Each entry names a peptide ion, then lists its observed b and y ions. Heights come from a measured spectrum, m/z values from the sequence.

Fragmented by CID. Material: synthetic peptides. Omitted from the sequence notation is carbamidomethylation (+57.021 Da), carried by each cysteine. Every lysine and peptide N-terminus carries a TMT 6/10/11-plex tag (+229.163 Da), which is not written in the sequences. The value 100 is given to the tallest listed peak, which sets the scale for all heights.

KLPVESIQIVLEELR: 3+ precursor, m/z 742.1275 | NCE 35
288.203	12	y2
294.218	4	b1^2
350.760	10	b2^2
399.286	3	b3^2
417.246	5	y3
448.820	14	b4^2
500.295	5	y8^2
546.288	7	y4
556.858	39	b6^2
587.428	5	b1
600.353	3	y10^2
613.400	20	b7^2
659.372	14	y5
664.875	2	y11^2
677.429	100	b8^2
700.512	6	b2
733.971	5	b9^2
758.441	21	y6
783.505	19	b10^2
840.047	11	b11^2
871.525	19	y7
896.633	3	b4
904.568	12	b12^2
969.090	8	b13^2
999.583	22	y8
1025.676	7	b5
1112.667	6	y9
1199.699	8	y10
1225.792	4	b7
1328.742	5	y11
1353.851	1	b8
1524.863	6	y13

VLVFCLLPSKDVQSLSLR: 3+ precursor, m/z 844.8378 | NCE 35
288.203	1	y2
329.239	17	b1
375.235	2	y3
442.323	24	b2
488.319	2	y4
541.391	32	b3
575.351	5	y5
637.885	2	y9^2
681.401	1	y10^2
688.460	16	b4
703.410	4	y6
729.927	100	y11^2
786.470	21	y12^2
802.478	53	y7
808.504	6	b10^2
848.490	14	b5
866.018	47	b11^2
915.552	8	b12^2
917.505	7	y8
923.027	16	y14^2
961.574	29	b6
979.581	9	b13^2
996.561	46	y15^2
1023.097	7	b14^2
1046.095	31	y16^2
1074.658	33	b7
1079.639	4	b15^2
1102.637	54	y17^2
1123.155	9	b16^2
1171.711	4	b8
1179.697	6	b17^2
1361.795	3	y10
1458.848	32	y11
1571.932	2	y12
1685.016	1	y13

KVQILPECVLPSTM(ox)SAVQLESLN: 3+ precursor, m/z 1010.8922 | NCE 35
407.781	6	b3^2
464.323	4	b4^2
520.865	15	b5^2
633.913	8	b7^2
703.362	4	y6
713.928	10	b8^2
763.462	40	b9^2
802.430	4	y7
820.005	100	b10^2
868.531	2	b11^2
912.047	6	b12^2
927.639	2	b4
962.571	4	b13^2
1036.088	10	b14^2
1040.723	10	b5
1079.604	4	b15^2
1107.535	2	y10
1115.123	6	b16^2
1164.657	48	b17^2
1208.583	2	y11
1228.687	17	b18^2
1285.229	8	b19^2
1349.750	12	b20^2
1392.667	62	y13
1393.266	48	b21^2
1505.752	8	y14
1990.946	4	y18

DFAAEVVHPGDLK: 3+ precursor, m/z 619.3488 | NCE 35
345.197	1	b1
376.276	5	y1
379.734	14	y5^2
448.264	8	y6^2
489.360	21	y2
497.798	1	y7^2
547.332	5	y8^2
549.793	36	b8^2
563.303	2	b3
598.319	2	b9^2
604.387	6	y3
634.340	2	b4
661.408	13	y4
684.343	16	b11^2
740.885	3	b12^2
756.425	2	y12^2
758.461	100	y5
763.382	20	b5
862.451	21	b6
895.520	4	y6
961.519	57	b7
994.588	1	y7
1098.578	6	b8

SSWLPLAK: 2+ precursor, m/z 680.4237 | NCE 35
317.202	5	b1
376.276	20	y1
385.771	2	y5^2
404.234	10	b2
447.313	10	y2
560.397	6	y3
590.314	42	b3
657.450	100	y4
703.398	55	b4
770.534	18	y5
800.450	1	b5
913.534	6	b6
956.613	8	y6
984.572	7	b7
1043.645	7	y7